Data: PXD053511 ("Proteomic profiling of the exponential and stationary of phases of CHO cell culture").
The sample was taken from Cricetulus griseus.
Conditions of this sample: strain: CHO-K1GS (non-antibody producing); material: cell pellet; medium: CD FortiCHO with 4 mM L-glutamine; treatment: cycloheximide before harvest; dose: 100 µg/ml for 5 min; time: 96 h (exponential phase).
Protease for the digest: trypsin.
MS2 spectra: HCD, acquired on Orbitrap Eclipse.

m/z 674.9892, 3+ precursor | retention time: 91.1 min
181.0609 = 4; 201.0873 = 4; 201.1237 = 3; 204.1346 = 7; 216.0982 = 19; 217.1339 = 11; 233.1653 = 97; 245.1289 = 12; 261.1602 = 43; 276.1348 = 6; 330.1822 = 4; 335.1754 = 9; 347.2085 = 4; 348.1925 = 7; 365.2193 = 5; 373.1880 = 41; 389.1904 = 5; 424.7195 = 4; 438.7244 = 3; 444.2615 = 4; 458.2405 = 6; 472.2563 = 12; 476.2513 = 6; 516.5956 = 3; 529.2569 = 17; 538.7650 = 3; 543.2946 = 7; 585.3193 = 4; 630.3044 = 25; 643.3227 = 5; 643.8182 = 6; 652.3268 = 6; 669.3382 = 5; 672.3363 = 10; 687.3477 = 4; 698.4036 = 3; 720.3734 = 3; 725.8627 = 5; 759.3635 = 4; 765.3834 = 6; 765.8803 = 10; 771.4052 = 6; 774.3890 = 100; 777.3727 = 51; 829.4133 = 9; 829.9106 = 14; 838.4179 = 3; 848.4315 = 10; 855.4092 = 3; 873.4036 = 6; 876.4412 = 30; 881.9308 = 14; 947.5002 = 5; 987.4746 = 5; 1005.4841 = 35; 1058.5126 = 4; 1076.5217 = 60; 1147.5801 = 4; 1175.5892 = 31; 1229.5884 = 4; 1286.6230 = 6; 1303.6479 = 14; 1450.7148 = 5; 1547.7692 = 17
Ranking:
  LFEEFQDSDDVLGHIMK 90%
Mods: none
Theoretical neutral mass: 2021.9404 Da
Cleavages seen: 5 of 16
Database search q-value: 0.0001
Precursor neutral mass: 2021.946 Da
Peak assignments: 585.3193 = y5 | 698.4036 = y6 | 1229.5884 = y11 | 261.1602 = b2 | 873.4036 = b15²⁺ | 233.1653 = a2
Likely interfering peptide: FLSQPFQVAEVFTGHMGK, charge 3, m/z 675.01; its peaks: 204.1346 = y2 | 335.1754 = y3 | 348.1925 = b3 | 476.2513 = b4 | 529.2569 = y5 | 630.3044 = y6 | 720.3734 = b6 | 777.3727 = y7 | 848.4315 = b7 | 876.4412 = y8 | 947.5002 = b8 | 1005.4841 = y9 | 1076.5217 = y10 | 1147.5801 = b10 | 1175.5892 = y11 | 1303.6479 = y12 | 1450.7148 = y13 | 1547.7692 = y14